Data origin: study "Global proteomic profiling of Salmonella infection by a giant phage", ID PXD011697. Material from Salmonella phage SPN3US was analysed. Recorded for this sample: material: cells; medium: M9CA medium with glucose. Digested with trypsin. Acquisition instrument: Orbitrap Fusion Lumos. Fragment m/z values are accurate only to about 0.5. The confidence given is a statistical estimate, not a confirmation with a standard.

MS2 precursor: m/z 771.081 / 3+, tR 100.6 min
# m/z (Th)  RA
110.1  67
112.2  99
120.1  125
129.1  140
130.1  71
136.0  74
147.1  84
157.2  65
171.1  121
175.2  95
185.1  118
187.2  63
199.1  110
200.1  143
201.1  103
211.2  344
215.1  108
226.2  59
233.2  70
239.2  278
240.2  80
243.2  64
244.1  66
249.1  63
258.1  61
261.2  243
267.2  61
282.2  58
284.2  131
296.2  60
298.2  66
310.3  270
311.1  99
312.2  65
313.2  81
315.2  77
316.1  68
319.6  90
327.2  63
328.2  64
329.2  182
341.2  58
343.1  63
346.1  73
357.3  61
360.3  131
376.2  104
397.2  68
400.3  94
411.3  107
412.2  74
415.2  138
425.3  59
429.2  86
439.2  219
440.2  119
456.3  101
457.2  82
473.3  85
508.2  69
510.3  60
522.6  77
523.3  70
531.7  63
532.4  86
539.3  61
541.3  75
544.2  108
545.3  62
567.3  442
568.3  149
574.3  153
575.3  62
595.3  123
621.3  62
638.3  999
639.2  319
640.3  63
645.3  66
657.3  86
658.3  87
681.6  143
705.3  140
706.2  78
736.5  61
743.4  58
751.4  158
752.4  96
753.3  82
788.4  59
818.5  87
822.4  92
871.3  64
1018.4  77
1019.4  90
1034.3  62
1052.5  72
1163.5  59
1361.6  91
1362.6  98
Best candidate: [Delta:H(2)C(2)]-VLAEQALAQPTTDELMTLVNK - good
Monoisotopic mass: 2310.2141 Da
Explained intensity: 48%
Bonds covered: 16 of 20
Stretches of unproven order: V1-L2, P10-T11, T12-E14
Interpreted peaks: 147.1 [y1], 261.2 [y2], 360.3 [y3], 473.3 [y4], 574.3 [y5], 705.3 [y6], 818.5 [y7], 1163.5 [y10], 1361.6 [y12], 681.6 [y12(2+)], 239.2 [b2], 310.3 [b3], 439.2 [b4], 567.3 [b5], 638.3 [b6], 751.4 [b7], 822.4 [b8], 129.1 [y1-H2O], 243.2 [y2-H2O], 244.1 [y2-NH3], 343.1 [y3-NH3], 456.3 [y4-NH3], 621.3 [b6-NH3], 211.2 [a2], 282.2 [a3], 539.3 [a5], 568.3 [b5 13C], 575.3 [y5 13C], 639.2 [b6 13C], 706.2 [y6 13C], 752.4 [b7 13C]